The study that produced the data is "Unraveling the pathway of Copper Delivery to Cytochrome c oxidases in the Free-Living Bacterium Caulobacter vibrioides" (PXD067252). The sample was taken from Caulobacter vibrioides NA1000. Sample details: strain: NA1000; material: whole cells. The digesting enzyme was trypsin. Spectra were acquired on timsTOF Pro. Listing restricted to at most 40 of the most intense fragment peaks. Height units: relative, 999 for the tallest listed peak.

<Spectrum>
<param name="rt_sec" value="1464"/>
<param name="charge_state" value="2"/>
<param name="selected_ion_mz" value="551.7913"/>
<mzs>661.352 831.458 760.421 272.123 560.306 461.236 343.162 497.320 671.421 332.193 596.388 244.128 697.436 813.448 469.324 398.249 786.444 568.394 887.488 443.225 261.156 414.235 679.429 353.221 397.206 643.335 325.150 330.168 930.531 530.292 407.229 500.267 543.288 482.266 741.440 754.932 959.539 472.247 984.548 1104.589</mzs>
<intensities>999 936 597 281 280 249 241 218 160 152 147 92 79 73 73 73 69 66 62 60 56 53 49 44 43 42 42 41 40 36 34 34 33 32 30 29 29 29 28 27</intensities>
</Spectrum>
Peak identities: {"261.156": "y3+ +GGK", "332.193": "y4+ +A", "461.236": "y5+ +E", "560.306": "y6+ +V", "661.352": "y7+ +T", "760.421": "y8+ +V", "831.458": "y9+ +A", "930.531": "y10+ +V", "272.123": "b3+ +DGV", "343.162": "b4+ +A", "443.225": "y5-H2O+", "813.448": "y9-H2O+", "407.229": "y9-H2O++", "325.150": "b4-H2O+", "244.128": "a3+", "330.168": "int. TVE"}
Likeliest peptide: DGVAVTVEAGGK
Conf.: firm
Precursor mass error: +1.3 ppm
Share of listed intensity explained: 74%
Protein's organism: Caulobacter vibrioides
Precursor neutral mass: 1101.568 Da
Stretches of unproven order: D1-G2, G10-K12